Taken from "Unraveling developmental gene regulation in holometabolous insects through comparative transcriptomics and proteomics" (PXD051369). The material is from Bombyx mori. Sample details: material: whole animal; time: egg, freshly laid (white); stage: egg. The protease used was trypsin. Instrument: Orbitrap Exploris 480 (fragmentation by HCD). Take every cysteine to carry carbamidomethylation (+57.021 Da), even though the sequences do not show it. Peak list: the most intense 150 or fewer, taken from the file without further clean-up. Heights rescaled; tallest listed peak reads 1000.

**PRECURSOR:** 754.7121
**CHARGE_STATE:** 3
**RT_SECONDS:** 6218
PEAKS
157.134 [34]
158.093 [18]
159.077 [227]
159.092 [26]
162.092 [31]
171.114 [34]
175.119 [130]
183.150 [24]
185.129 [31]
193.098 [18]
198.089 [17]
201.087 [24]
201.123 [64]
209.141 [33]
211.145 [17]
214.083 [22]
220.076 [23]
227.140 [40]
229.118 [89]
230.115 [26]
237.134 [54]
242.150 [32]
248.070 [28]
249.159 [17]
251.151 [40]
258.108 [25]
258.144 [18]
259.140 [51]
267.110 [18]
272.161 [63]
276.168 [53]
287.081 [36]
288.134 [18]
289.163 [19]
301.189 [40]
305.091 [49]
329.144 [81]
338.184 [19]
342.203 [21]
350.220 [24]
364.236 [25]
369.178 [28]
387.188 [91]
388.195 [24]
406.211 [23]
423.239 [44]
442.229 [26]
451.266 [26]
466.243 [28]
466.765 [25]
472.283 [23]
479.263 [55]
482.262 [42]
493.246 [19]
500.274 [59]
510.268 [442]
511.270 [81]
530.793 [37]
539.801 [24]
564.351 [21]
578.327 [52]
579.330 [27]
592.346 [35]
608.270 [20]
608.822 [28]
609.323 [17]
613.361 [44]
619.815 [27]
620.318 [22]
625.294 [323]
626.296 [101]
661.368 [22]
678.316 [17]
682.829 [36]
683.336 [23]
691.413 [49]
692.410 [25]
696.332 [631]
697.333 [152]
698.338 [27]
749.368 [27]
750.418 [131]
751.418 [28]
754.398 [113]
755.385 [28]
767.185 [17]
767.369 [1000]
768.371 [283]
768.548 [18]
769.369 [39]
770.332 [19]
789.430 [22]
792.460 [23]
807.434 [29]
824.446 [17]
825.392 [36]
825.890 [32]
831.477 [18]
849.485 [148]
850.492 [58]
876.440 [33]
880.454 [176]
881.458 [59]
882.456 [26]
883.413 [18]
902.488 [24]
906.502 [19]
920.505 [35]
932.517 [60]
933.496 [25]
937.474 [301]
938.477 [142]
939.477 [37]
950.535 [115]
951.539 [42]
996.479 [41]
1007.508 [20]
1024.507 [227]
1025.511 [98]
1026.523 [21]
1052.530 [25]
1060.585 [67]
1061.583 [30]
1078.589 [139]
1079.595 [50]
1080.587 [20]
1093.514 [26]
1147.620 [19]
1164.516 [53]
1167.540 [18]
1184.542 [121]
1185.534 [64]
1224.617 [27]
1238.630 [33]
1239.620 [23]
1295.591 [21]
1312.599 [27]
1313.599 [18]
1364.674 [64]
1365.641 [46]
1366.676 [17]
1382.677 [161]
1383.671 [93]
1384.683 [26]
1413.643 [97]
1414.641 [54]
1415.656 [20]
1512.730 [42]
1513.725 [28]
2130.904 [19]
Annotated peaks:
y1 +R	175.119
y2 +T	276.168
y3 +F	423.239
y4 +S	510.268
y5 +D	625.294
y6 +A	696.332
y7 +A	767.369
y8 +L	880.454
y9 +G	937.474
y10 +S	1024.507
y11 +C	1184.542
y12 +Q	1312.599
y13 +T	1413.643
y14 +V	1512.730
y15 2+ +H	825.392
y19 2+	1052.530
b2 +SA	159.077
b3 +L	272.161
b4 +D	387.188
b5 +L	500.274
b6 +L	613.361
b7 +H	750.418
b8 +V	849.485
b9 +T	950.535
b10 +Q	1078.589
b10 2+	539.801
b11 +C	1238.630
b11 2+	619.815
b13 +SG	1382.677
y1-NH3	158.093
y2-NH3	259.140
y3-NH3	406.211
y4-NH3	493.246
y5-NH3	608.270
y6-H2O	678.316
y7-H2O	749.368
b4-H2O	369.178
b5-H2O	482.262
b8-H2O	831.477
b9-H2O	932.517
b9-H2O 2+	466.765
b10-H2O	1060.585
b10-H2O 2+	530.793
b13-H2O	1364.674
b13-NH3	1365.641
b13-H2O 2+	682.829
int AL-CO	157.134
int GL	171.114
int AL	185.129
int VT	201.123
int HV-CO	209.141
int CS-CO	220.076
int LD	229.118
int TQ	230.115
int HV	237.134
int GLA	242.150
int CS	248.070
int LH	251.151
int AAD	258.108
int SGL	258.144
int CSG-H2O	287.081
int CSG	305.091
int HVT	338.184
int LDL	342.203
int LHV	350.220
int LLH	364.236
int LHVT	451.266
int HVTQ	466.243
int DLLH	479.263
b4 M+1	388.195
y4 M+1	511.270
b11 2+ M+1	620.318
y5 M+1	626.296
b13-H2O 2+ M+1	683.336
y6 M+1	697.333
y6 M+2	698.338
b7 M+1	751.418
y7 M+1	768.371
y7 M+2	769.369
y15 2+ M+1	825.890
b8 M+1	850.492
y8 M+1	881.458
y8 M+2	882.456
y9 M+1	938.477
y9 M+2	939.477
b9 M+1	951.539
y10 M+1	1025.511
b10-H2O M+1	1061.583
b10 M+1	1079.595
y12 M+1	1313.599
b13 M+1	1383.671
b13 M+2	1384.683
y13 M+1	1414.641
y13 M+2	1415.656
y14 M+1	1513.725
Putative peptide: SALDLLHVTQCSGLAADSFTR
Match probability: 0.99
Modified residues: only the fixed ones; Theoretical neutral mass: 2261.1110 Da; Backbone bonds with an ion: 19 of 20; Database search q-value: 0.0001; Stretches of unproven order: S1-A2